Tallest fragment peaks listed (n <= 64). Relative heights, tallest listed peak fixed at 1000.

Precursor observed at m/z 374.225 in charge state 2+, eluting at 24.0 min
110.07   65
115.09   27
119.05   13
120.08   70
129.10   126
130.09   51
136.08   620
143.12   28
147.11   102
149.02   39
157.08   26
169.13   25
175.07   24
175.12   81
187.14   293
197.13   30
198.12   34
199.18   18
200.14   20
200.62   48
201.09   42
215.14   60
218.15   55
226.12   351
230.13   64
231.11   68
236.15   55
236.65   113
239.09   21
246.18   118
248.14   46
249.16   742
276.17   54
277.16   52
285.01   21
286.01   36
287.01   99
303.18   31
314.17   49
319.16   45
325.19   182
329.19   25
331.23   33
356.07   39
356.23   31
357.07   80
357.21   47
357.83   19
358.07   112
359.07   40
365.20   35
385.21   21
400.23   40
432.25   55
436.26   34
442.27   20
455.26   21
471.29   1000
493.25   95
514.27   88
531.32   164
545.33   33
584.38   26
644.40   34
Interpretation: YIPQVK
Conf.: moderate
Precursor neutral mass: 746.435 Da
Interpreted peaks: 471.29 -> y4+, 249.16 -> a2+, 136.08 -> immonium Y, 226.12 -> PQ internal, 325.19 -> PQV internal, 129.10 -> y1-H2O+, 246.18 -> y2+, 147.11 -> y1+, 236.15 -> y4++, 277.16 -> b2+, 130.09 -> y1-NH3+, 357.21 -> y3-NH3+, 198.12 -> PQ-CO internal, 356.23 -> y3-H2O+, 584.38 -> y5+

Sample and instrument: The sample analysed here came from Homo sapiens. Enzymatic digestion was performed using trypsin. Tandem mass spectra were obtained by HCD.